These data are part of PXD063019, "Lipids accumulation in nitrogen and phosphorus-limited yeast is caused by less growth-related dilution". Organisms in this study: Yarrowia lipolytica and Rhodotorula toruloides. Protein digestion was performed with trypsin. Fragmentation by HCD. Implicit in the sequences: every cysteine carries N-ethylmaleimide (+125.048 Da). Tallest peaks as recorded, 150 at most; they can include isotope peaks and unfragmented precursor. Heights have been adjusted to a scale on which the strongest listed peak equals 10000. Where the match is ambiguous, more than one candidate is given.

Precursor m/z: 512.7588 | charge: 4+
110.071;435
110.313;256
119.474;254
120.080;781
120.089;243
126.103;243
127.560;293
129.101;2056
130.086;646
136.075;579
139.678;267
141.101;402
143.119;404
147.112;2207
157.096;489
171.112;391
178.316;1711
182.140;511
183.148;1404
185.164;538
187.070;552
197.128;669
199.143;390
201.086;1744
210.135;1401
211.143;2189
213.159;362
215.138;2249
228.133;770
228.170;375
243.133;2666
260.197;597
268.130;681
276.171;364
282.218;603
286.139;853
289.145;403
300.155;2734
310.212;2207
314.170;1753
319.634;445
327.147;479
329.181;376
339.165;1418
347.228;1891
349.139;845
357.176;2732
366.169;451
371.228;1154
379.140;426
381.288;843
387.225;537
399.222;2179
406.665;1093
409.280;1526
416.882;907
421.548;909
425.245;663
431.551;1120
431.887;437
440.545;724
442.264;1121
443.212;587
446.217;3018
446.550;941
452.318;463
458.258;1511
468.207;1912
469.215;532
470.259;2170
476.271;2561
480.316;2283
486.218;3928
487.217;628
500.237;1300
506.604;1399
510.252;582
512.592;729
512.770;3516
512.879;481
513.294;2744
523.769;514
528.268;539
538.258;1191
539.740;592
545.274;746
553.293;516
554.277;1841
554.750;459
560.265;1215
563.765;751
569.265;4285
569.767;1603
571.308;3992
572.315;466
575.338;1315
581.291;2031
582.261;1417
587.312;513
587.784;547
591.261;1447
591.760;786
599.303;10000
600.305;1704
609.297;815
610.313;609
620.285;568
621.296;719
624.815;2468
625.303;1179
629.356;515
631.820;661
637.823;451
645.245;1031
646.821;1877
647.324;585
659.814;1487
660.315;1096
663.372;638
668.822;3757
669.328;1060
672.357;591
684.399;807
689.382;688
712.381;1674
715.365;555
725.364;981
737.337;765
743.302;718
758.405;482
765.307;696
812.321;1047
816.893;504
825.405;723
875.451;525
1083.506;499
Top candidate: IEGVAEIPLVVADNVESIK with an iron(III) ion in place of three protons (+52.911 Da) (unlocalised) (0.90)
Observed mass: 2047.006 Da
Peak labels:
y1	147.112
y2	260.197
y3	347.228
y4	476.271
y5	575.338
y6	689.382
y11^2	620.285
y12^2	668.822
y13^2	725.364
y15^2	825.405
b2	243.133
b3	300.155
b4	399.222
b5	470.259
b6	599.303
b7	712.381
y1-18	129.101
y1-17	130.086
y4-18	458.258
y6-17	672.357
y10-18^2	554.750
y12-18^2	659.814
y15-17^2	816.893
b6-18	581.291
a2	215.138
a4	371.228
a5	442.264
a6	571.308
int. GVA	228.133
int. EGV-18	268.130
int. EGV	286.139
int. PLV	310.212
int. AEI	314.170
int. EGVA	357.176
int. PLVV	409.280
int. PLVVA	480.316
a6 M+1	572.315
b6 M+1	600.305
y12-18^2 M+1	660.315
y12^2 M+1	669.328